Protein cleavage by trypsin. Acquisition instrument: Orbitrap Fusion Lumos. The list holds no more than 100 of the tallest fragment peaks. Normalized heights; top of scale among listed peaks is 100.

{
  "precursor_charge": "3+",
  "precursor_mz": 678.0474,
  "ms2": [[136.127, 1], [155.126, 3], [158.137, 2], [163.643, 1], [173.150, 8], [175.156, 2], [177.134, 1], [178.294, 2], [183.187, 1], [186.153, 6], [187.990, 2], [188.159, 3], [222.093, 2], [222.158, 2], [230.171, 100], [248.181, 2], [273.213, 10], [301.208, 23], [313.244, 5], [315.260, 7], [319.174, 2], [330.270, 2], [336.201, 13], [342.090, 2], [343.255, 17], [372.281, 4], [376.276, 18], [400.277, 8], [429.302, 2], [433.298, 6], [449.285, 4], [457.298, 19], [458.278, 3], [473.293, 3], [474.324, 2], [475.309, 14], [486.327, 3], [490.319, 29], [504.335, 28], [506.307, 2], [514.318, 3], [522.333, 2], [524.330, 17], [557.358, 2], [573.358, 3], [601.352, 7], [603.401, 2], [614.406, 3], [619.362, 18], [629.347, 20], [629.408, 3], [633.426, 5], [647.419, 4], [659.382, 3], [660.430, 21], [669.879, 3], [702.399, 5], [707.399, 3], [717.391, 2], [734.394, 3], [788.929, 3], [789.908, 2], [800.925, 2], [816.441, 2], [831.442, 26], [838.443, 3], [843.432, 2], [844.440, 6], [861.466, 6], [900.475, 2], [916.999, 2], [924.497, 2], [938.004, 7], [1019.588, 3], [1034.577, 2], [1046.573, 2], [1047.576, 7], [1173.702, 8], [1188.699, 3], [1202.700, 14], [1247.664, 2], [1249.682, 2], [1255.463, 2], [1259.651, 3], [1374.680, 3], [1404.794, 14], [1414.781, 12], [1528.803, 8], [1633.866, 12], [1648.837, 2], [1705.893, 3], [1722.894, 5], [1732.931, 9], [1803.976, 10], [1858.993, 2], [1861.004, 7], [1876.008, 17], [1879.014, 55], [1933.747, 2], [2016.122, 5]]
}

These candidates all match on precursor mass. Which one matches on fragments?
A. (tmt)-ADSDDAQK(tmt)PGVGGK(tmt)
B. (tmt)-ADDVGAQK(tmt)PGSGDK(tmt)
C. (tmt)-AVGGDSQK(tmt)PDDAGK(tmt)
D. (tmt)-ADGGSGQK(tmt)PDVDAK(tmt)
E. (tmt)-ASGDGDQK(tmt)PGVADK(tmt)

Option C: (tmt)-AVGGDSQK(tmt)PDDAGK(tmt).

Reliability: 99%
Marked peaks: 230.171 cleaved tag, 273.213 a1, 301.208 b1, 372.281 a2, 376.276 y1, 400.277 b2, 429.302 a3, 433.298 y2, 457.298 b3, 486.327 y3-H2O, 504.335 y3, 514.318 b4, 573.358 internal SQK(tmt), 601.352 b8++, 619.362 y4, 629.347 b5, 702.399 y9++, 734.394 y5, 816.441 a7, 831.442 y6, 844.440 b7, 1188.699 y7, 1528.803 b11